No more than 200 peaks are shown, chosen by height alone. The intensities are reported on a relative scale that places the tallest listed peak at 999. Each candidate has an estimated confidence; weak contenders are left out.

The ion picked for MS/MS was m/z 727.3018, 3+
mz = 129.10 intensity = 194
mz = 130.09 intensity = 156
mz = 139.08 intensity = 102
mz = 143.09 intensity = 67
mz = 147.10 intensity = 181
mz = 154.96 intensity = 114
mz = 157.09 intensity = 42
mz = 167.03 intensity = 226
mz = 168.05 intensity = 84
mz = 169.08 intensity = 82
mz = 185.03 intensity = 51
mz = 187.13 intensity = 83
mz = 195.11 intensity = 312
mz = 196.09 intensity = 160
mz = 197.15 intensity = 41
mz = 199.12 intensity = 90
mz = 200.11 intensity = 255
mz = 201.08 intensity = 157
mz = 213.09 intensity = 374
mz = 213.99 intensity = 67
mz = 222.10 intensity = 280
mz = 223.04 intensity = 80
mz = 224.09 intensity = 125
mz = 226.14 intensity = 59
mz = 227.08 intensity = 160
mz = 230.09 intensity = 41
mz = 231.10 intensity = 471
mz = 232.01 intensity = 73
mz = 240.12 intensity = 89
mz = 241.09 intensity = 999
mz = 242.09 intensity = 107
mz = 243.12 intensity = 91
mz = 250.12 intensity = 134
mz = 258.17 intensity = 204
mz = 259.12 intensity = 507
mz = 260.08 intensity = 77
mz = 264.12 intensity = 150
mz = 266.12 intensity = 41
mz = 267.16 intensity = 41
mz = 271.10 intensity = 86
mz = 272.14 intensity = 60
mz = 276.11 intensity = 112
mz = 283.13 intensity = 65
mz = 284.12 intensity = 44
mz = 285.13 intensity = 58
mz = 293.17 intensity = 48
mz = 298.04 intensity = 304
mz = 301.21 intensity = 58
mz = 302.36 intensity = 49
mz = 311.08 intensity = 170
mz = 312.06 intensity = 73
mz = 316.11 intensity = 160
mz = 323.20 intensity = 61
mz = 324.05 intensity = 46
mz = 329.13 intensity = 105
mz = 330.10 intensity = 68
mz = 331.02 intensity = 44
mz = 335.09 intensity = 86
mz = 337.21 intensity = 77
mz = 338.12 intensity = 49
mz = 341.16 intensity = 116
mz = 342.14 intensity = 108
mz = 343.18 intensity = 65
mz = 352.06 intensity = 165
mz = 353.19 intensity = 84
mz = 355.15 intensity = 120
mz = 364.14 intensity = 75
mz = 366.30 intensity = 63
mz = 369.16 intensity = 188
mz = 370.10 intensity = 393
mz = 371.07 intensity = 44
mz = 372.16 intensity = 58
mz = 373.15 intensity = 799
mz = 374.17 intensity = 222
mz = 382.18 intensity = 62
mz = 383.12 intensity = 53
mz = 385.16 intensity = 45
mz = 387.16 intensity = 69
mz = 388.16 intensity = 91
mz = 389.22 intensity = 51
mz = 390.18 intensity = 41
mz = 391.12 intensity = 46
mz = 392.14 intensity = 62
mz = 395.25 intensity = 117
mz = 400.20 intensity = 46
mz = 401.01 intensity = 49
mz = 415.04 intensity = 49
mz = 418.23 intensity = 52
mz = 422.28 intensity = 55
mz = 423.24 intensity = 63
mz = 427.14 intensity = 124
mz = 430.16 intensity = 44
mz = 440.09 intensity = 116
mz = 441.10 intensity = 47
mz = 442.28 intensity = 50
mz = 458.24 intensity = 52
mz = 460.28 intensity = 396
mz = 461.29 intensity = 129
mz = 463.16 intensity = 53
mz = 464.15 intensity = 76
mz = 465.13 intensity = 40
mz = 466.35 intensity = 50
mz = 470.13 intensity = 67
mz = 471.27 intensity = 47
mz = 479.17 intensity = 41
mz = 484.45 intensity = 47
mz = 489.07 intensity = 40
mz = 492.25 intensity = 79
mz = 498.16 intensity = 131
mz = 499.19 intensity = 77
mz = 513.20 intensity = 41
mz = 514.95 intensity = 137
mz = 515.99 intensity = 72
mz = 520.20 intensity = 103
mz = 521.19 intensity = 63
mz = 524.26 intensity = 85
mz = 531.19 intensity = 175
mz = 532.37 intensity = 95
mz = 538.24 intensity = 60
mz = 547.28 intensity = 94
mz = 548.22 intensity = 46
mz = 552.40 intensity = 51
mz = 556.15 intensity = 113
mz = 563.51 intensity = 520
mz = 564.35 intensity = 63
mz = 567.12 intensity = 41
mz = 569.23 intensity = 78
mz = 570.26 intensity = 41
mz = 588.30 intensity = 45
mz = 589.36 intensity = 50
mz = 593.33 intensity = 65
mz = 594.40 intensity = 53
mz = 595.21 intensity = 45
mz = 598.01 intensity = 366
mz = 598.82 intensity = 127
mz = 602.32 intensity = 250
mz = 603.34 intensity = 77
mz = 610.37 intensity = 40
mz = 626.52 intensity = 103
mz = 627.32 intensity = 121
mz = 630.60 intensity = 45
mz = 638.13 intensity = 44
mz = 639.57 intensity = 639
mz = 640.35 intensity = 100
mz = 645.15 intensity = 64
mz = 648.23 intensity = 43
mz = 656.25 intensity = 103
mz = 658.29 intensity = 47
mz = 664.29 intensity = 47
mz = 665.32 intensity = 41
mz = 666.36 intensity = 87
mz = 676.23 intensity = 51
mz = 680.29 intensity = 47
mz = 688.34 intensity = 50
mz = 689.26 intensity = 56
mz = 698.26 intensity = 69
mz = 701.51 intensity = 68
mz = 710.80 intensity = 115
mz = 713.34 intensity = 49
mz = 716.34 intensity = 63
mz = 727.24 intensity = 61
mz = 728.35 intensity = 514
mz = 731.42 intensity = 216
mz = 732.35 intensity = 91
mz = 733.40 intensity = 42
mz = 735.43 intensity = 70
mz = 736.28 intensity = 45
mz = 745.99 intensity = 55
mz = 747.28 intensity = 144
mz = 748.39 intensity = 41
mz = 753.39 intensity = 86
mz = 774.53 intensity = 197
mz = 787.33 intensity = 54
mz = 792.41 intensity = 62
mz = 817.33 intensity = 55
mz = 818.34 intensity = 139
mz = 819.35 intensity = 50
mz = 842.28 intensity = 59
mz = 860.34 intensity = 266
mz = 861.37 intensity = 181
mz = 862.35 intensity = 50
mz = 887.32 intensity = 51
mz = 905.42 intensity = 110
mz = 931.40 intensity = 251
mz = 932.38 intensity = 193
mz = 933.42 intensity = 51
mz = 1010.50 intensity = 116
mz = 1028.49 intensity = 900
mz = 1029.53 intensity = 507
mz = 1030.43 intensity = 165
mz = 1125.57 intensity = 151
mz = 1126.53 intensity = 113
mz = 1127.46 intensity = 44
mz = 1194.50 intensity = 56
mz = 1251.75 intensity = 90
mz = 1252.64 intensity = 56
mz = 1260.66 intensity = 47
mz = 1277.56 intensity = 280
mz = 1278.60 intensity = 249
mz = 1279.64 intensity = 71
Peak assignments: 129.10 = y1-H2O, 147.10 = y1, 187.13 = y3^2+, 231.10 = a2, 241.09 = b2-H2O, 258.17 = y2-H2O, 259.12 = b2, 276.11 = y2, 370.10 = b3-H2O, 371.07 = b3-H2O M+1, 373.15 = y3, 374.17 = y3 M+1, 388.16 = b3, 442.28 = y4-H2O, 460.28 = y4, 461.29 = y4 M+1, 514.95 = y10^2+, 531.19 = y5, 556.15 = b5-H2O, 563.51 = y11^2+, 598.01 = y12-H3PO4^2+, 602.32 = y6, 603.34 = y6 M+1, 645.15 = b6, 698.26 = b7-H2O, 713.34 = y7-H2O, 731.42 = y7, 732.35 = y7 M+1, 787.33 = b8, 860.34 = y8 or a9, 931.40 = y9, 1028.49 = y10, 1029.53 = y10 M+1, 1125.57 = y11, 1126.53 = y11 M+1
Ranked matches:
1. EEEEGAAATS(ph)PPAEEAASPEK (90%)
2. EEEEGAAAT(ph)SPPAEEAASPEK (10%)
The fragments leave the site open.
Modified residues: phosphorylation on S10 | Chemical formula: C86H135N22O42P | Calculated mass: 2178.8842 Da | Matched intensity: 38% | Organism: Mus musculus | Neutral mass: 2178.884 Da

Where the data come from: The biological material was derived from Mus musculus. Mass spectrometer used: Orbitrap Fusion Lumos. MS2 resolution: low (0.5 m/z tolerance).